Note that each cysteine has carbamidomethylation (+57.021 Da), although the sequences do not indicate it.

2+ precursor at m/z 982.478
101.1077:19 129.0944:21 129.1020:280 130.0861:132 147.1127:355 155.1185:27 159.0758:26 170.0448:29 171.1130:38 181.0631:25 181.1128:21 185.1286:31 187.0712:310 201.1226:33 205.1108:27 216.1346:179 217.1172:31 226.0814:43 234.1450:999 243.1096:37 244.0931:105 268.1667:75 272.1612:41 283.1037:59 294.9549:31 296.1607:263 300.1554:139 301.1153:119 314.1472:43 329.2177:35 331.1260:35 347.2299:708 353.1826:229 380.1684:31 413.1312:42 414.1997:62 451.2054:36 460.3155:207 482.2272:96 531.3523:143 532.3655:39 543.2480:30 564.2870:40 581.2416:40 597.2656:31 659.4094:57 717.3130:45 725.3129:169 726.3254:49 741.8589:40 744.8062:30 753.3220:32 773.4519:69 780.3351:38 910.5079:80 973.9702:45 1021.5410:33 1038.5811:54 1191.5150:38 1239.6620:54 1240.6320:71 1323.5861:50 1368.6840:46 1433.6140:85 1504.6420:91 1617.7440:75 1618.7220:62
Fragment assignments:
147.1127  y1 +K
234.1450  y2 +S
347.2299  y3 +L
460.3155  y4 +I
531.3523  y5 +A
659.4094  y6 +Q
773.4519  y7 +N
910.5079  y8 +H
1038.5811  y9 +Q
1239.6620  y11 +SN
1368.6840  y12 +E
741.8589  y13(2+) +N
296.1607  b3 +[Gln->pyro-Glu]-QAL
353.1826  b4 +G
482.2272  b5 +E
725.3129  b7 +NE
1191.5150  b11
1433.6140  b13 +NQ
717.3130  b13(2+)
1504.6420  b14 +A
1617.7440  b15 +I
129.1020  y1-H2O
130.0861  y1-NH3
216.1346  y2-H2O
217.1172  y2-NH3
329.2177  y3-H2O
1021.5410  y9-NH3
268.1667  a3
973.9702  precursor-NH3(2+)
159.0758  internal GE-CO
171.1130  internal LG
185.1286  internal AL
187.0712  internal GE
201.1226  internal LS
226.0814  internal EN-H2O
243.1096  internal NQ
244.0931  internal EN
283.1037  internal GEN-H2O
300.1554  internal LGE
301.1153  internal GEN
314.1472  internal NQA
331.1260  internal NES
380.1684  internal NQH
414.1997  internal LGEN
451.2054  internal HNQA
101.1077  imm. K
Rank 1: [Gln->pyro-Glu]-QALGENESNQHNQAILSK - 99%
Mods: cyclisation to pyroglutamate on the N-terminus
Formula: C81H130N26O31
Theoretical neutral mass: 1962.9395 Da
Share of listed intensity explained: 88%
Backbone bonds with an ion: 14 of 17
From protein: Nuclear pore complex protein Nup160 (XELAEV_18021930mg, A0A974HN51)
Location: 1389-1406
Protein's organism: Xenopus laevis
Order not fixed by the main ion series: Q1-L3, S8-N9

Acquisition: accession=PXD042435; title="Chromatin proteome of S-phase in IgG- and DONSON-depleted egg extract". Organism: Xenopus laevis. Conditions of this sample: material: egg extract replicating chromatin; fraction: band 05. Peptides were produced with trypsin as the protease. Run on Orbitrap Fusion Lumos.